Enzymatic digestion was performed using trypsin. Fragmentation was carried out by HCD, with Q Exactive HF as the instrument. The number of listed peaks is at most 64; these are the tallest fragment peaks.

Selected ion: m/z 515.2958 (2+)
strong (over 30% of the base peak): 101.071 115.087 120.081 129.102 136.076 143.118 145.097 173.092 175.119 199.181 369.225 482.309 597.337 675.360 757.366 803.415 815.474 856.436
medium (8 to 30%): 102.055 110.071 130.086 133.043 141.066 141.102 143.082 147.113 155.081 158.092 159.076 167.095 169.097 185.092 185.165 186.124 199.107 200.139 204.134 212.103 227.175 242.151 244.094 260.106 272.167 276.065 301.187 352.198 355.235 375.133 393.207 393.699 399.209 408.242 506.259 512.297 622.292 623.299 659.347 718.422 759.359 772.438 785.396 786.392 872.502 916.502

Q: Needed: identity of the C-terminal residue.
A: It is arginine (R).

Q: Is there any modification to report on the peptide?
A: No modifications to list.

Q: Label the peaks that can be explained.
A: y1 +R at 175.119, y3 +SH at 399.209, y4 +I at 512.297, y5 +Y at 675.360, y6 +Q at 803.415, y7 +L at 916.502, b2 +IL at 227.175, b3 +Q at 355.235, b6 +YIS at 718.422, y1-NH3 at 158.092, y6-H2O at 785.396, y6-NH3 at 786.392, y6-H2O++ at 393.207, y6-NH3++ at 393.699, a2 at 199.181, imm Q at 101.071, imm H at 110.071, imm Y at 136.076

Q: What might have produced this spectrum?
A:
1) ILQYISHR - 99%